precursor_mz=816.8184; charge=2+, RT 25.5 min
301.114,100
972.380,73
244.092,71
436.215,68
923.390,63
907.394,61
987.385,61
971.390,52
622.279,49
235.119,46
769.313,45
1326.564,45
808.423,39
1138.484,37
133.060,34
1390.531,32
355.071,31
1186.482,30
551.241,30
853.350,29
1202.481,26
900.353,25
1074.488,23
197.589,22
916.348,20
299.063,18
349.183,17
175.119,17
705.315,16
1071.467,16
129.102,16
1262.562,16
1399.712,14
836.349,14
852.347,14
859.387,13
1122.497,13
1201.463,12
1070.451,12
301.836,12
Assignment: DQGM(+15.99)DVAMM(+15.99)ADSSSR, probability 0.65; DQGMDVAM(+15.99)M(+15.99)ADSSSR, probability 0.30
Source protein: V-type proton ATPase catalytic subunit A (SMACR_07533, A0A8S8ZUJ3) | Protein positions: 558-572 | Protein's organism: Sordaria macrospora | Precursor neutral mass: 1631.622 Da
Annotated peaks for the first candidate:
- y1, 175.119
- b2, 244.092
- b3, 301.114
- y3, 349.183
- y4, 436.215
- y5, 551.241
- y6, 622.279
- y7-CH4SO, 705.315
- y7, 769.313
- y8, 900.353
- y9-CH4SO, 907.394
- y9, 971.390
- y10, 1070.451

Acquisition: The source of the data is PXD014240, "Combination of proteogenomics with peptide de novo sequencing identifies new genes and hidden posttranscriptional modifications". organism=Sordaria macrospora. Conditions of this sample: strain: R19027 (wild type); genotype: wild type; genome: PRJNA391581; material: mycelium; time: 7 days; medium: BMM liquid medium; method: trypsin digestion, pH 8. Peptides were produced with trypsin as the protease.